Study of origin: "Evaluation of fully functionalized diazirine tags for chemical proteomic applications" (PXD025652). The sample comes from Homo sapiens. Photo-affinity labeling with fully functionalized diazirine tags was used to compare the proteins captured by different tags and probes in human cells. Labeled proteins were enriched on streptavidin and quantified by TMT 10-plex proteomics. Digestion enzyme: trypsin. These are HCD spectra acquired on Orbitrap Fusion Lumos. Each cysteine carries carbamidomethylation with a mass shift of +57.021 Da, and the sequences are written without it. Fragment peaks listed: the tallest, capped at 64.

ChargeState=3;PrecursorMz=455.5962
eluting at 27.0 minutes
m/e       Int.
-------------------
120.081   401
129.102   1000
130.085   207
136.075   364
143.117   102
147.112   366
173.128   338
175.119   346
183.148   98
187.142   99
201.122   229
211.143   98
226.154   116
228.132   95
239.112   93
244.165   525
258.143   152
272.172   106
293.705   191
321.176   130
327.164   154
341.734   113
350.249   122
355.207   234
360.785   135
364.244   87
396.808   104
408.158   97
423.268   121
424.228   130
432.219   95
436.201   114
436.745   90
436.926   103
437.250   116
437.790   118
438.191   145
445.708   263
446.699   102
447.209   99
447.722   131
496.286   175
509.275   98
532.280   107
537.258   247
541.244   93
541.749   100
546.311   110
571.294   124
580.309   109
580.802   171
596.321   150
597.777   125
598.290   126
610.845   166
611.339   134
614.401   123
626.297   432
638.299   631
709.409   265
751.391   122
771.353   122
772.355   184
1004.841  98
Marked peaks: 129.10 is b2++, 638.30 is y6, 120.08 is F immonium, 147.11 is y1, 537.26 is y5, 130.09 is y1-NH3, 321.18 is y3, 614.40 is b5, 751.39 is y7, 436.20 is y4, 364.24 is b6++
Shortlist:
1. KKPLFITTDSSK	99%
Molecular formula: C62H105N15O19 | Mass error: -3.2 ppm | Cleavages seen: 7 of 11 | Source protein: Lysine-specific demethylase 3B (KDM3B, Q7LBC6) | Residues: 689-700 | Observed mass: 1363.767 Da | Residues whose order the peaks leave open: P3-F5